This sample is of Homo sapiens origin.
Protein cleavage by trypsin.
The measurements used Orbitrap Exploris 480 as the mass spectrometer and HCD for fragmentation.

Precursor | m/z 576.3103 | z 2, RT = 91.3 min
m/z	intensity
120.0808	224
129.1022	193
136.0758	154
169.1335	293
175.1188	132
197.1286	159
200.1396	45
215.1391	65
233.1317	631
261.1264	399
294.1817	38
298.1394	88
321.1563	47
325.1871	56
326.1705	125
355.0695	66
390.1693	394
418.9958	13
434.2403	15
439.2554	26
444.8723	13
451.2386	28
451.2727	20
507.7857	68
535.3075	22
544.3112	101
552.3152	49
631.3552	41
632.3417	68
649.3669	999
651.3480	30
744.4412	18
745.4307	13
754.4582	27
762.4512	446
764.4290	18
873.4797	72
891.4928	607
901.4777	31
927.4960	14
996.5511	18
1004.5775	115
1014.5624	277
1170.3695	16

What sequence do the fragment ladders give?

Precursor: m/z 576.3103; charge: 2+; neutral mass: 1150.606 Da.

Reading the y ions from the C-terminus, with water plus a proton (19.018) as the start:
y1 175.1188: +156.1010 = R
y(n) 552.3152: +377.1964 = residues left unassigned
y(n) 649.3669: +97.0517 = P
y(n) 762.4512: +113.0843 = L/I
y(n) 891.4928: +129.0416 = E
y(n) 1004.5775: +113.0847 = L/I
Difference between MH+ and the last y ion: 147.04 = M(+15.99)

Series: b; read from: N-terminus; start: a proton (1.007):
b2 261.1264: +260.1191 = possibly L/I + M(+15.99), or P + Y (order not shown)
b3 390.1693: +129.0429 = E

Reading, N- to C-terminus: M(+15.99)LELP[377.1964 Da]R (unresolved stretches are given as masses). Any L could be I.

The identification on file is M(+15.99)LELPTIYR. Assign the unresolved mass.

TIY accounts for the 377.1964 gap (calc. 377.195).
Total: 1150.606 Da calculated, 1150.606 Da from the precursor.

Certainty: very strong
Marked peaks: 649.3669 -> y5 | 233.1317 -> a2 | 891.4928 -> y7 | 762.4512 -> y6 | 261.1264 -> b2 | 390.1693 -> b3 | 197.1286 -> b2-CH4SO | 136.0758 -> Imm-Y | 175.1188 -> y1 | 326.1705 -> b3-CH4SO | 1004.5775 -> y8 | 544.3112 -> precursor-CH4SO²⁺ | 873.4797 -> y7-H2O | 632.3417 -> y5-NH3 | 215.1391 -> TI internal | 325.1871 -> y5²⁺ | 552.3152 -> y4 | 321.1563 -> y2-NH3 | 631.3552 -> y5-H2O | 439.2554 -> b4-CH4SO | 744.4412 -> y6-H2O | 434.2403 -> y3-NH3 | 745.4307 -> y6-NH3